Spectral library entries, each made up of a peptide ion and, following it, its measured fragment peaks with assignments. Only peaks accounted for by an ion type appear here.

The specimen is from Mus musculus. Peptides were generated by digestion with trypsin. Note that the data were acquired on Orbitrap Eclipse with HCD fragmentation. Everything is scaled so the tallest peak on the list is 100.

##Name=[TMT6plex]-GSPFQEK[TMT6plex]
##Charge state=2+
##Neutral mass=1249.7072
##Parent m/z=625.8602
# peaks
230.170  100 <tag ion>
259.197  6 <a_1>
287.192  17 <b_1>
346.229  26 <a_2>
373.187  6 <int(PFQ)>
374.224  27 <b_2>
376.276  50 <y_1>
505.318  13 <y_2>
590.350  12 <a_4>
615.367  3 <y_3-H2O>
616.352  5 <y_3-NH3>
618.344  9 <b_4>
633.377  13 <y_3>
718.408  8 <a_5>
746.404  10 <b_5>
780.445  6 <y_4>
847.452  5 <a_6>
875.447  7 <b_6>
877.497  24 <y_5>
964.529  6 <y_6>
$$$$
Confidence: 0.99

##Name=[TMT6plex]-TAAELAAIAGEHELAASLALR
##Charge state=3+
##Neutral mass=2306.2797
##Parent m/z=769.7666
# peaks
110.071  63 <H immonium>
157.133  8 <int(LA-CO)>
158.092  6 <y_1-NH3>
175.119  30 <y_1>
185.128  9 <int(LA)>
230.170  45 <tag ion>
239.114  10 <int(EH-CO)>
249.098  12 <int(EH-H2O)>
267.109  21 <int(EH)>
271.176  7 <y_2-NH3>
272.160  5 <int(ASL)>
324.130  8 <int(GEH)>
331.218  13 <b_1>
342.213  5 <y_3-NH3>
343.198  6 <int(LAAS)>
395.167  6 <int(AGEH)>
402.255  13 <b_2>
453.173  6 <int(GEHE)>
473.292  24 <b_3>
540.811  9 <y_10(2+)>
559.356  12 <y_5>
574.339  8 <a_4>
602.334  100 <b_4>
630.393  20 <y_6>
682.872  9 <b_12(2+)>
687.423  6 <a_5>
701.430  38 <y_7>
715.418  70 <b_5>
747.394  11 <b_13(2+)>
747.894  13 <b_13(2+) iso1>
786.455  73 <b_6>
814.514  57 <y_8>
857.492  100 <b_7>
943.556  46 <y_9>
970.576  22 <b_8>
1041.612  12 <b_9>
1080.614  28 <y_10>
1098.634  6 <b_10>
1227.676  17 <b_11>
1266.677  27 <y_12>
1337.714  30 <y_13>
1338.717  32 <y_13 iso1>
$$$$
Confidence: 0.99

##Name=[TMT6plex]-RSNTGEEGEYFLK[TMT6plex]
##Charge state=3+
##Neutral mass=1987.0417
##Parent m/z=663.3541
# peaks
120.081  21 <F immonium>
136.076  22 <Y immonium>
230.170  91 <tag ion>
359.249  4 <y_1-NH3>
376.276  100 <y_1>
437.733  9 <b_6(2+)>
489.360  25 <y_2>
502.254  8 <b_7(2+)>
530.765  6 <b_8(2+)>
570.320  4 <b_3-NH3>
595.286  15 <b_9(2+)>
636.428  15 <y_3>
676.818  3 <b_10(2+)>
728.390  4 <b_5-NH3>
799.492  6 <y_4>
846.464  5 <a_6>
857.432  5 <b_6-NH3>
874.458  5 <b_6>
1003.502  3 <b_7>
1060.522  4 <b_8>
1161.570  8 <a_9>
1172.540  3 <b_9-NH3>
1189.565  8 <b_9>
$$$$
Confidence: 0.99

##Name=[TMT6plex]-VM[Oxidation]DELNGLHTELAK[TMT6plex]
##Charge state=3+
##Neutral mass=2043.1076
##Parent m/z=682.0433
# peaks
110.071  44 <H immonium>
230.170  100 <tag ion>
301.244  16 <a_1>
329.238  8 <b_1>
376.276  38 <y_1>
447.313  17 <y_2>
455.272  6 <y_6-H2O(2+)>
527.303  12 <b_3-CH4SO>
560.397  14 <y_3>
591.301  4 <b_3>
656.345  11 <b_4-CH4SO>
672.413  14 <y_4-NH3>
689.439  12 <y_4>
720.343  6 <b_4>
769.429  5 <b_5-CH4SO>
790.487  19 <y_5>
833.427  4 <b_5>
883.472  7 <b_6-CH4SO>
927.547  4 <y_6>
940.493  18 <b_7-CH4SO>
1004.493  8 <b_7>
1053.577  8 <b_8-CH4SO>
1117.575  4 <b_8>
$$$$
Confidence: 0.99